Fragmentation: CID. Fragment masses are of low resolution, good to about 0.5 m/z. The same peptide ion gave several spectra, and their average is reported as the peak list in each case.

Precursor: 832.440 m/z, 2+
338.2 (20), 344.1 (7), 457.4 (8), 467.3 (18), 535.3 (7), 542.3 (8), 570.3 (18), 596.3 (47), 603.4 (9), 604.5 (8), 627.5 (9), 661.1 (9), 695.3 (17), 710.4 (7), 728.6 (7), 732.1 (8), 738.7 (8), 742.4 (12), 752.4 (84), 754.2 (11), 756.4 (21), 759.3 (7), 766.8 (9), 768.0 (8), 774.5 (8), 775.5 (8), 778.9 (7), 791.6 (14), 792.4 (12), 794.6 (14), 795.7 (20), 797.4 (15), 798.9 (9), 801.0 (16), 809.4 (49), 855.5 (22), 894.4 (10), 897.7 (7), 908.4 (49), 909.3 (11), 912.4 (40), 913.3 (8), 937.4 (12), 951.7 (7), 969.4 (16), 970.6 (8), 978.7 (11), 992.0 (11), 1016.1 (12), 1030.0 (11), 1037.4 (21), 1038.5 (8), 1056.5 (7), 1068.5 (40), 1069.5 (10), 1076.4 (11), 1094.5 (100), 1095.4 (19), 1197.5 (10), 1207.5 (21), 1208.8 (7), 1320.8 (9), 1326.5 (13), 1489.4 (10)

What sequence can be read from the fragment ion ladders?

Precursor m/z = 832.440, charge = 2+, neutral mass = 1662.865 Da.

y ions read from the C-terminal end; the starting point is water plus a proton (19.018):
y2 338.2: +319.2 = maybe R + Y; order not shown
y3 467.3: +129.1 = E
y4 596.3: +129.0 = E
y5 695.3: +99.0 = V
y6 752.4: +57.1 = G
y7 809.4: +57.0 = G
y8 908.4: +99.0 = V
y9 1037.4: +129.0 = E
y10 1094.5: +57.1 = G
y11 1207.5: +113.0 = L/I
y12 1320.8: +113.3 = L/I
Subtracting the last y ion from MH+: 343.1 = a gap of unknown composition

b ladder (N-terminus first), start = proton (1.007):
b(n) 344.1: +343.1 = a gap of unknown composition
b(n) 457.4: +113.3 = L/I
b(n) 570.3: +112.9 = L/I
b(n) 627.5: +57.2 = G
b(n) 756.4: +128.9 = E
b(n) 855.5: +99.1 = V
b(n) 912.4: +56.9 = G
b(n) 969.4: +57.0 = G
b(n) 1068.5: +99.1 = V
b(n) 1197.5: +129.0 = E
b(n) 1326.5: +129.0 = E
From the last b ion to the whole peptide (MH+, less water): 319.4 = maybe R + Y; order not shown

The steps fix {343.1}LLGEVGGVEE{319.2}, where a mass stands for residues that they leave open. L is written for L/I.

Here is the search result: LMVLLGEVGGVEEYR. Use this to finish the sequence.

343.1 Da is LMV, whose residues add up to 343.193.
319.2 Da is YR, whose residues add up to 319.164.
Calculated mass 1662.865 Da; observed 1662.865 Da.

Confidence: secure
Labelled peaks:
m/z 338.2: y2
m/z 344.1: b3
m/z 457.4: b4
m/z 467.3: y3
m/z 542.3: a5
m/z 570.3: b5
m/z 596.3: y4
m/z 627.5: b6
m/z 661.1: y12++
m/z 695.3: y5
m/z 710.4: y13++
m/z 752.4: y6
m/z 756.4: b7
m/z 809.4: y7
m/z 855.5: b8
m/z 894.4: b9-H2O
m/z 908.4: y8
m/z 909.3: y8 isotope
m/z 912.4: b9
m/z 913.3: b9 isotope
m/z 951.7: b10-H2O
m/z 969.4: b10
m/z 970.6: b10 isotope
m/z 1037.4: y9
m/z 1038.5: y9 isotope
m/z 1068.5: b11
m/z 1069.5: b11 isotope
m/z 1076.4: y10-H2O
m/z 1094.5: y10
m/z 1095.4: y10 isotope
m/z 1197.5: b12
m/z 1207.5: y11
m/z 1320.8: y12
m/z 1326.5: b13